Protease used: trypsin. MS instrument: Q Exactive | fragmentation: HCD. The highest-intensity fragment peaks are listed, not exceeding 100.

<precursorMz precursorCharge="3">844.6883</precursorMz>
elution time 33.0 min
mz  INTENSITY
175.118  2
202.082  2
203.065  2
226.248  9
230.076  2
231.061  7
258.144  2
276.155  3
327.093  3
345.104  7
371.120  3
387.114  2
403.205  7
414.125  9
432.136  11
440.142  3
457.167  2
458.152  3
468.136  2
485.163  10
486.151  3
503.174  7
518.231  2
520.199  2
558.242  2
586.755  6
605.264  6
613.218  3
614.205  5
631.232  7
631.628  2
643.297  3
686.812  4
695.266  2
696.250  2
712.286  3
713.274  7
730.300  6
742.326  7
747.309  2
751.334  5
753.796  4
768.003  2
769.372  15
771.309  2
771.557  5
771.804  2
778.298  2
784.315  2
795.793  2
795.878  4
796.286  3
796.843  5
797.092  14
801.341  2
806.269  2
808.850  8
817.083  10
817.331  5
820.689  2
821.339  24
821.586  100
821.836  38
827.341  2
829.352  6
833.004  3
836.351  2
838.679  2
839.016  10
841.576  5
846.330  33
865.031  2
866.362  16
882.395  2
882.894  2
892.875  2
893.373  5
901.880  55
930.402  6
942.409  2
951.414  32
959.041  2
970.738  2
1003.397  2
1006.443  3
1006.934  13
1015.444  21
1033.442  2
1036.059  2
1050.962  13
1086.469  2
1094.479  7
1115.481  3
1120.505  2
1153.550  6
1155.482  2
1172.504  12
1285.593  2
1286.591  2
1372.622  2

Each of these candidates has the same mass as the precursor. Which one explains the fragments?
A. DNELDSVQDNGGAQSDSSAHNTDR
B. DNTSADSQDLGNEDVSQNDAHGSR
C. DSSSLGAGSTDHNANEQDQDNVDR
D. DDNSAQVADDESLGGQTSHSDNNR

Answer: D
Series b and y, matched ions: 2 for A, 2 for B, 5 for C and 30 for D.

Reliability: 0.99
Fragment annotation:
mz,ion
175.118,y1
403.205,y3
518.231,y4
605.264,y5
742.326,y6
829.352,y7
930.402,y8
1115.481,y10
558.242,y10++
1172.504,y11
586.755,y11++
1285.593,y12
643.297,y12++
1372.622,y13
686.812,y13++
751.334,y14++
808.850,y15++
866.362,y16++
901.880,y17++
951.414,y18++
1015.444,y19++
1050.962,y20++
1094.479,y21++
768.003,y22+++
231.061,b2
345.104,b3
432.136,b4
503.174,b5
631.232,b6
730.300,b7
801.341,b8
1155.482,y11-NH3
892.875,y17-H2O++
893.373,y17-NH3++
942.409,y18-H2O++
1006.443,y19-H2O++
1006.934,y19-NH3++
327.093,b3-H2O
414.125,b4-H2O
485.163,b5-H2O
486.151,b5-NH3
613.218,b6-H2O
614.205,b6-NH3
712.286,b7-H2O
713.274,b7-NH3
784.315,b8-NH3
203.065,a2
838.679,p-H2O+++
839.016,p-NH3+++
202.082,internal NS
230.076,internal DN
258.144,internal SLG
1286.591,y12 M+1